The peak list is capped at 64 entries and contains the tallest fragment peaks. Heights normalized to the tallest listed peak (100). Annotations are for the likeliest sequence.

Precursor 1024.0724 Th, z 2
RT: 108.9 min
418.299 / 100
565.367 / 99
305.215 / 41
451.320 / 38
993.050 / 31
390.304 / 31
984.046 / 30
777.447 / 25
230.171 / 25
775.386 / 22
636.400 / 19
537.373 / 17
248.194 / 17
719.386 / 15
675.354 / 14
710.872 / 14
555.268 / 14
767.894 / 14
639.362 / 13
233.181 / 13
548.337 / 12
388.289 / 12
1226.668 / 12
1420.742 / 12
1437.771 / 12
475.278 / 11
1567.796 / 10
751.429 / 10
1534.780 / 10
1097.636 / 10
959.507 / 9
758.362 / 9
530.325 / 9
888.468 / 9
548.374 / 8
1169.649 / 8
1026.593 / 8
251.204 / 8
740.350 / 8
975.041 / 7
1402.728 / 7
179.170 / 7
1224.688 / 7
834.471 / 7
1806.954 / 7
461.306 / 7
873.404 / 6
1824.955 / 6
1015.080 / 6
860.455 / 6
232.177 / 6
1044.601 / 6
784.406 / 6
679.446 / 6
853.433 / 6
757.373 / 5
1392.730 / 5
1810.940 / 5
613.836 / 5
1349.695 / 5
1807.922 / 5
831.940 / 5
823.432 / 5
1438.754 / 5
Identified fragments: 451.320: y1 +K[+304.2071], 636.400: y3 +AN, 775.386: y4 +D[+23.9581], 888.468: y5 +L, 959.507: y6 +A, 1169.649: y8 +PL, 418.299: b1 +[+304.2071]-L, 565.367: b2 +F, 777.447: b4 +PD, 548.337: y2-NH3, 757.373: y4-H2O, 758.362: y4-NH3, 390.304: a1, 537.373: a2, 305.215: cleaved tag
Assignment: [+304.2071]-LFPDTPLALDANK[+304.2071] with an aluminium ion in place of three protons (+23.958 Da); the site is not settled
Estimated probability: 90%
Could also be: n/a
Organism: Homo sapiens

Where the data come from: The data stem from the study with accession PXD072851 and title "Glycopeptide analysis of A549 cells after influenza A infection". Sample details: organism: Homo sapiens; influenza A virus; strain: A549; material: cells; fraction: F13. The protein sample was treated with trypsin for digestion. Acquired with HCD fragmentation.